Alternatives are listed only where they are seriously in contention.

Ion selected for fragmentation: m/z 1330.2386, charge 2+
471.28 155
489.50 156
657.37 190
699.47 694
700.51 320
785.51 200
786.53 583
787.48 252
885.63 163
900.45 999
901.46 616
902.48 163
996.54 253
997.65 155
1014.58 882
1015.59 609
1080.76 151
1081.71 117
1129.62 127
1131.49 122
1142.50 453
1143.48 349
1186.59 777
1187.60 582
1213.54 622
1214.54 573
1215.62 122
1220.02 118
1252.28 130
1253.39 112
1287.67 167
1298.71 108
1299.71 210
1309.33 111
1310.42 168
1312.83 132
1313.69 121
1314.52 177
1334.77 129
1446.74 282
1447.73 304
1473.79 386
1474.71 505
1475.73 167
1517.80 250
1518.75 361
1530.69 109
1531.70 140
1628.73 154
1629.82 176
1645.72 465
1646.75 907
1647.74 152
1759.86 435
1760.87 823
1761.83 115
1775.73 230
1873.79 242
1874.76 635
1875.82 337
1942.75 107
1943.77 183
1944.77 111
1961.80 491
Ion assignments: 699.47 -> y4, 786.53 -> y5, 885.63 -> y6, 1014.58 -> y7, 1129.62 -> y8, 1186.59 -> y9, 1446.74 -> y11, 1517.80 -> y12, 1759.86 -> y14, 1874.76 -> y15, 471.28 -> b2, 657.37 -> b3, 785.51 -> b4, 900.45 -> b5, 1142.50 -> b7, 1213.54 -> b8, 1473.79 -> b10, 1530.69 -> b11, 1873.79 -> b14, 1628.73 -> b12-17, 1943.77 -> b15-17, 996.54 -> y7-18 or b6-18, 1645.72 -> b12 or y13, 700.51 -> y4 iso1, 787.48 -> y5 iso1, 901.46 -> b5 iso1, 1015.59 -> y7 iso1, 1143.48 -> b7 iso1, 1187.60 -> y9 iso1, 1214.54 -> b8 iso1, 1447.73 -> y11 iso1, 1629.82 -> b12-17 iso1, 1875.82 -> y15 iso1, 1944.77 -> b15-17 iso1
Candidates:
- (+229.16)-QIWQDNQALFGDEVSPLLK(+229.16): 98%
Mods: a TMT 6/10/11-plex tag on the N-terminus and a TMT 6/10/11-plex tag on K19; Calculated mass: 2658.4423 Da; Backbone bonds with an ion: 12 of 18; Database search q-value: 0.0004; Organism: Mus musculus; Order taken from the database: Q1-I2, N6-Q7, L9-F10, P16-K19

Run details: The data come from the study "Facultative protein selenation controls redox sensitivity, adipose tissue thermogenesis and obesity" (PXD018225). Material from Mus musculus was analysed. Proteins were subjected to digestion with trypsin. Instrument: LTQ Orbitrap Velos, CID. The fragment scans are low resolution (about ±0.5 m/z).